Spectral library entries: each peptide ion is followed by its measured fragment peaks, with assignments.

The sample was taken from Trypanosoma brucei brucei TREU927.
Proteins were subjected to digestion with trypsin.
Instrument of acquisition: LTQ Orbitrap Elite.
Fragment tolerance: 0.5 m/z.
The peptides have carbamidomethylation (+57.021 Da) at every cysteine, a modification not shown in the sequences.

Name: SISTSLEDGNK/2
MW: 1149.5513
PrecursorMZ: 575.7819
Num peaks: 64
173.1 14 a2
174.8 3
201.1 10 b2
226.1 3
244.2 4 y2-NH3
260.2 5 a3
270.1 4 b3-H2O
288.2 5 b3
316.1 9
318.3 3 y3
330.2 3
357.2 3
358.2 8
371.1 8 b4-H2O
429.3 6
433.2 4 y4
440.3 3
446.2 13
447.2 10
458.1 10
461.8 4
466.6 3
475.7 13 y9++
497.2 3
501.5 4
510.0 4
510.9 5
513.6 3
527.1 2
530.4 4
531.4 4
532.4 12 y10++
535.3 5
536.4 4
539.5 3
540.4 10
541.2 4
545.1 10
546.0 3
548.8 5
553.4 8
554.5 7
557.4 100
558.3 42
559.3 9
560.0 6
560.7 5
561.4 11
562.3 12 y5
563.4 6
565.9 44
566.9 36
589.5 3 b6
632.9 3
675.3 9 y6
718.3 3 b7
762.4 12 y7
763.6 3 y7 isotope
795.5 3
833.5 3 b8
863.5 6 y8
950.5 45 y9
951.4 8 y9 isotope
1004.6 2 b10
Reliability: very high